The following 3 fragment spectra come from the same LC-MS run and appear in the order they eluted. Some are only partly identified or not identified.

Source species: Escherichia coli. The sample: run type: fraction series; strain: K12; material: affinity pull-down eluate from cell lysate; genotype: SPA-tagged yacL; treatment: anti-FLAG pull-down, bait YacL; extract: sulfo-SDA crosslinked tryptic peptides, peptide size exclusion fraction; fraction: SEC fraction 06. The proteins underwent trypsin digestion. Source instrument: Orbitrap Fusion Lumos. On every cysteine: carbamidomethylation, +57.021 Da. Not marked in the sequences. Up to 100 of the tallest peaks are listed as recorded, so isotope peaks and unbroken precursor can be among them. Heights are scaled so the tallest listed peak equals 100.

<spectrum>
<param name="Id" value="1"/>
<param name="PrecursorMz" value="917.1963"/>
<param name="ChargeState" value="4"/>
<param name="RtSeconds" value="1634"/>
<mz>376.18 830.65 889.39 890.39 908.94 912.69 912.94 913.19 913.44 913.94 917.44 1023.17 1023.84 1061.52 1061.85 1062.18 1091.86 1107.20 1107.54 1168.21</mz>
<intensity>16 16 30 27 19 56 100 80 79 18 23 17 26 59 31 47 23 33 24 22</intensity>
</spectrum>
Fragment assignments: -
Candidate: unassigned
Observed mass: 3664.756 Da

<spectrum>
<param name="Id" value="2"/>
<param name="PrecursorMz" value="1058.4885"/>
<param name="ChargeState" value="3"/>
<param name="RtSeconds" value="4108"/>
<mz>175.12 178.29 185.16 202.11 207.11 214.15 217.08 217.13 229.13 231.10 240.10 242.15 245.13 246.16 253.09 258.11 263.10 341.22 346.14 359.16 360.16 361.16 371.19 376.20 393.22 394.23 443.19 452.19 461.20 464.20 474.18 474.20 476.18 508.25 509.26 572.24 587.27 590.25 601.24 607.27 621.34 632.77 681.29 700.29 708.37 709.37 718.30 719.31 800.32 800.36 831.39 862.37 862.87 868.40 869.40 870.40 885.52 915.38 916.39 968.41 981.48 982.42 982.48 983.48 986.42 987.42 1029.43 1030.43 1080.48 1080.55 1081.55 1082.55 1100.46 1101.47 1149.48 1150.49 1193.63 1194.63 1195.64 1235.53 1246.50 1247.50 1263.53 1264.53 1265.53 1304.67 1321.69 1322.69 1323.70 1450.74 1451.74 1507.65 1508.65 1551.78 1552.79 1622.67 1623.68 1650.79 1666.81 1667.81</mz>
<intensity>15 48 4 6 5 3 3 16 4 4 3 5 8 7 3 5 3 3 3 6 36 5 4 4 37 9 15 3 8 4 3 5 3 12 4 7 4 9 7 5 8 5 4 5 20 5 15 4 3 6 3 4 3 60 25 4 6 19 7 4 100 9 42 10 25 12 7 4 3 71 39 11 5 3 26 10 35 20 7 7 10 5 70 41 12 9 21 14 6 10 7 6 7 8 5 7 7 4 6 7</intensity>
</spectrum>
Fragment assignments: -
Candidate: unassigned
Observed mass: 3172.444 Da

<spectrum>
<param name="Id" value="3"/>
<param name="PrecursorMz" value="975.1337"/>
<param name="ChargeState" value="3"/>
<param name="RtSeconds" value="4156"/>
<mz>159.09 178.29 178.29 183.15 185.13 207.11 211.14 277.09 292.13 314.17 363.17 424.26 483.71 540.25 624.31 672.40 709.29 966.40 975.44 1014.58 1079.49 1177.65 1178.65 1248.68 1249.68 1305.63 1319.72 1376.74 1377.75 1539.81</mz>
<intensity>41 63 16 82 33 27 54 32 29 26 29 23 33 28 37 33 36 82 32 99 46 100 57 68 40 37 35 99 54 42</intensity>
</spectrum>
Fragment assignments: -
Candidate: no peptide assigned
Observed mass: 2922.379 Da